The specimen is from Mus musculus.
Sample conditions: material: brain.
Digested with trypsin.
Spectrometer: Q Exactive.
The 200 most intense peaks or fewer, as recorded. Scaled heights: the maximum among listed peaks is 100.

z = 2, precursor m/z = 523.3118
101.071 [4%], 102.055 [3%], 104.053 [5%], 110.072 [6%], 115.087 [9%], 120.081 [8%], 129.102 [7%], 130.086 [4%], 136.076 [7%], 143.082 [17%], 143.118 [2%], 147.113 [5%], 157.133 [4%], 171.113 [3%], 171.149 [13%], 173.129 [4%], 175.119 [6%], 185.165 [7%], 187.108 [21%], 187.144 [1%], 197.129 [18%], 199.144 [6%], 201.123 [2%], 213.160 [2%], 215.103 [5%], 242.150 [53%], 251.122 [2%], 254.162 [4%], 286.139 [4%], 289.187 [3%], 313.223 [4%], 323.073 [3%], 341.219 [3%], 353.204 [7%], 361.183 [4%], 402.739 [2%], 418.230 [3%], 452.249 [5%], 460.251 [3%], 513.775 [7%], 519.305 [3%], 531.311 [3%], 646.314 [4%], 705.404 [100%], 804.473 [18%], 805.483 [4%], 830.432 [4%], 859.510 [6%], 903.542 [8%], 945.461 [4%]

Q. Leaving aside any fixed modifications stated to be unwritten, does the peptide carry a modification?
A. Nope.

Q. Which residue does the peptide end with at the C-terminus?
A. Alanine, i.e. A.

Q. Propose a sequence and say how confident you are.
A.
1) AAVVPRPPAPA [99%]

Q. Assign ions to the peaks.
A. y2 +PA (187.11) | y5 +PPA (452.25) | y7 +PR (705.40) | y7^2 (353.20) | y8 +V (804.47) | y8^2 (402.74) | y9 +V (903.54) | b2 +AA (143.08) | b3 +V (242.15) | b4 +V (341.22) | b9 (859.51) | a2 (115.09) | a4 (313.22) | internal-AV-CO (143.12) | internal-AV (171.11) | internal-VV-CO (171.15) | internal-VP (197.13) | internal-VV (199.14) | internal-PR (254.16) | internal-PRPPA (519.31) | y8 M+1 (805.48)

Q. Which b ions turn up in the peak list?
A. b2, b3, b4 and b9.

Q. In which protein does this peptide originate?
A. Potassium voltage-gated channel, shaker-related subfamily, beta member 3 (Kcnab3, Q8VD73), residues 55 to 65.

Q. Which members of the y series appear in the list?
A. y2, y5, y7, y8 and y9.